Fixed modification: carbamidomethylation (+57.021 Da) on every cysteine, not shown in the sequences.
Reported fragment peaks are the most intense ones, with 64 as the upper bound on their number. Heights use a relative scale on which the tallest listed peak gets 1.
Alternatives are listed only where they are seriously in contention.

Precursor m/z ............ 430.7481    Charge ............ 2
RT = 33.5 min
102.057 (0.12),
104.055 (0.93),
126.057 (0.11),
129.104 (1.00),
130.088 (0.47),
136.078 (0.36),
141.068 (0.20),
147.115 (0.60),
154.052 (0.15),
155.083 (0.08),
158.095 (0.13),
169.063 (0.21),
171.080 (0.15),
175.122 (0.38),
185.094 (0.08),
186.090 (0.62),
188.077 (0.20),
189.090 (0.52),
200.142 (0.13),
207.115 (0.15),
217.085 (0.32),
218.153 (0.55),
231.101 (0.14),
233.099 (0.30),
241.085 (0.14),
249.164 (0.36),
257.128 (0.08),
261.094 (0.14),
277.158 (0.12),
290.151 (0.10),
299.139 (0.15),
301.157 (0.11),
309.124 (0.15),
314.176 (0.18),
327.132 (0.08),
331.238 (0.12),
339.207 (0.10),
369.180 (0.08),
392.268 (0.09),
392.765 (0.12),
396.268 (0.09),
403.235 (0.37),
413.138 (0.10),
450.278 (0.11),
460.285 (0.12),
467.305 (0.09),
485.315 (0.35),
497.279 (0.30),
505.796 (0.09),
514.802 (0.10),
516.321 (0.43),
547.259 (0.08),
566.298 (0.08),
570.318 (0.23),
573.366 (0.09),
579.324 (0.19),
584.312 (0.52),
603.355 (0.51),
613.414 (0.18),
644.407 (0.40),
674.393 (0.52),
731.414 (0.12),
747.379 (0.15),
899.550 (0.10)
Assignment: SEAIEIAK
Est. probability: 0.99
Other candidates: n/a
PTMs: none; Chemical formula: C37H65N9O14; Theoretical neutral mass: 859.4651 Da; Precursor mass error: +19.2 ppm; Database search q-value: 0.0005; Protein: Cell wall elongation regulator TseB-like domain-containing protein (CKN69_10400, A0A2R8A120); Protein's organism: Carnobacterium divergens; Neutral mass: 859.482 Da; Order taken from the database: S1-E2
Assignments:
147.115: y1 +K
218.153: y2 +A
331.238: y3 +I
460.285: y4 +E
573.366: y5 +I
644.407: y6 +A
217.085: b2 +SE
129.104: y1-H2O
130.088: y1-NH3
200.142: y2-H2O
189.090: a2
314.176: int(EAI)
102.057: Imm-E
Likely interfering peptide: ANASILDR [z=2] - y1 175.122, b2 186.090, b3 257.128, y2 290.151, y3 403.235, y4 516.321, y5 603.355, y6 674.393

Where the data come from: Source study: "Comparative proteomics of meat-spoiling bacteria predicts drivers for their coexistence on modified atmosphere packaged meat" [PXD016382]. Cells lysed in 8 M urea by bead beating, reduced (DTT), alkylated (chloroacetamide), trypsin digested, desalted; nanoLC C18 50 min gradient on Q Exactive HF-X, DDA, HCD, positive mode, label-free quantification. The sample: material: bacterial cells; medium: meat simulation medium; time: exponential growth phase. The peptides come from proteins digested with trypsin. Mass spectrometer Q Exactive HF-X, fragmentation HCD.